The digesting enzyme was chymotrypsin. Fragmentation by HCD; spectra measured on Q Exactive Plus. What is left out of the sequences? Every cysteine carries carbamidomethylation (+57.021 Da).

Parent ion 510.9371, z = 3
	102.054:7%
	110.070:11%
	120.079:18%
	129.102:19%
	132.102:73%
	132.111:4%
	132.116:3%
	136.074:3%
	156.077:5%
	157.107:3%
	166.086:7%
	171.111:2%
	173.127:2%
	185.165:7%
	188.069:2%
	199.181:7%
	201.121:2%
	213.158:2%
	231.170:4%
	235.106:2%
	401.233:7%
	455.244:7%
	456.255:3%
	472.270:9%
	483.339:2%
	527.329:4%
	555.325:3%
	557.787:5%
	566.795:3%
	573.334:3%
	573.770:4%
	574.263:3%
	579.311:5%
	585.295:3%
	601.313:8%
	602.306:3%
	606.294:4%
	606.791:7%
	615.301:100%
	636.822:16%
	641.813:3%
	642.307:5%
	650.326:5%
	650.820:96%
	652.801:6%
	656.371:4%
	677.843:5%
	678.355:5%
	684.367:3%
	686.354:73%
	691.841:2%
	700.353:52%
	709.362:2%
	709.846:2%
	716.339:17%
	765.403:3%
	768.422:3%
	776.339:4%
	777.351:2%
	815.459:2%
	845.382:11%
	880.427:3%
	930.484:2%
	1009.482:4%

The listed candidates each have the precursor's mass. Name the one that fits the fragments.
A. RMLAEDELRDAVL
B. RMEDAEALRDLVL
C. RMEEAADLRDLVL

Option A: RMLAEDELRDAVL. Matches (b and y ions) = 15 for A, 4 for B and 4 for C.

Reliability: very high
Fragment assignments:
y1 +L: 132.10
y2 +V: 231.17
y5 +RDA: 573.33
y7 +EL: 815.46
y8 +D: 930.48
b3 +RML: 401.23
b3²⁺: 201.12
b4 +A: 472.27
b5 +E: 601.31
b6 +D: 716.34
b7 +E: 845.38
b9²⁺ +LR: 557.79
b10²⁺ +D: 615.30
b11²⁺ +A: 650.82
b12²⁺ +V: 700.35
y2-H2O: 213.16
y5-H2O: 555.33
b4-NH3: 455.24
b10-H2O²⁺: 606.29
b10-NH3²⁺: 606.79
b11-H2O²⁺: 641.81
b11-NH3²⁺: 642.31
b12-NH3²⁺: 691.84
internal-AV: 171.11
internal-LRDA: 456.26
immonium E: 102.05